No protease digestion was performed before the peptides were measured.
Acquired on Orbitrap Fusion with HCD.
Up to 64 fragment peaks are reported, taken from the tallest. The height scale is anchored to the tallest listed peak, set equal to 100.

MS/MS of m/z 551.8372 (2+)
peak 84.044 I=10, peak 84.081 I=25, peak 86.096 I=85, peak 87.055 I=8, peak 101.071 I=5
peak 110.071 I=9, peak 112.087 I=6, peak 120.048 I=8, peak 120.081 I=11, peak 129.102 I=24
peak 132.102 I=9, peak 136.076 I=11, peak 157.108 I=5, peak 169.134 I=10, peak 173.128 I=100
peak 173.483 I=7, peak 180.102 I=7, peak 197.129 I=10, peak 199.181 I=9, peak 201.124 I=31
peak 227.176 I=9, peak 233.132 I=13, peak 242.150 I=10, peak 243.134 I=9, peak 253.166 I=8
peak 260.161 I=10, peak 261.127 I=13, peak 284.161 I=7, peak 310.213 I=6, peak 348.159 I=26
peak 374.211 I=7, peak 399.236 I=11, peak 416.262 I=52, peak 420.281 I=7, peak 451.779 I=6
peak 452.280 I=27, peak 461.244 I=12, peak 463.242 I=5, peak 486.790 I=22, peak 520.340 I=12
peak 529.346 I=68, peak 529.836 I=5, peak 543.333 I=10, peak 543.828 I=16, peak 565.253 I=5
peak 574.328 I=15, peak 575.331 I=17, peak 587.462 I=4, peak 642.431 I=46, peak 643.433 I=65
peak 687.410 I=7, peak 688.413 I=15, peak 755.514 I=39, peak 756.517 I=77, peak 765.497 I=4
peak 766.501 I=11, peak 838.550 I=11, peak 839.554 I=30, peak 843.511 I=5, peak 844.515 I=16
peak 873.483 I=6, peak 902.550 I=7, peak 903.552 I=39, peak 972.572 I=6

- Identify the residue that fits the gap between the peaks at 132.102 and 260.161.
  The two peaks differ by 128.059; this matches glutamine (Q), residue mass 128.059.

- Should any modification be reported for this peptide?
  Yes, this peptide carries oxidation on M3.

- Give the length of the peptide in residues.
  Residue count: 9.

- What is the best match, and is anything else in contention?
  SLM[Oxidation]LLIRQL
Conf.: secure
Competing matches: none

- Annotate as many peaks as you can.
  y1 at 132.102; y2 at 260.161; y3 at 416.262; y4 at 529.346; y5 at 642.431; y6 at 755.514; y7 at 902.550; y7^2+ at 451.779; b2 at 201.124; b3 at 348.159; b4 at 461.244; b5 at 574.328; b6 at 687.410; b7 at 843.511; y2-18 at 242.150; y2-17 at 243.134; y3-17 at 399.236; y7-64 at 838.550; b3-64 at 284.161; a2 at 173.128; int(LL-28) at 199.181; int(LL) at 227.176; int(LM[Oxidation]-28) at 233.132; int(LM[Oxidation]) at 261.127; int(LM[Oxidation]L) at 374.211; Q-17 immonium at 84.044; L/I immonium at 86.096; Q immonium at 101.071; R-17 immonium at 112.087

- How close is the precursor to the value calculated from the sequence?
  The calculated m/z equals 551.8363; accordingly, the error equals +1.7 ppm.

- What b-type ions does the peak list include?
  b2, b3, b4, b5, b6 and b7.

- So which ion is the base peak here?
  The identity of the m/z 173.128 peak is a2: the first 2 residues (SL), charge 1+, minus CO.

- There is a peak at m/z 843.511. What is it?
  What appears at m/z 843.511 is b7, namely the first 7 residues (SLMLLIR), charge 1+.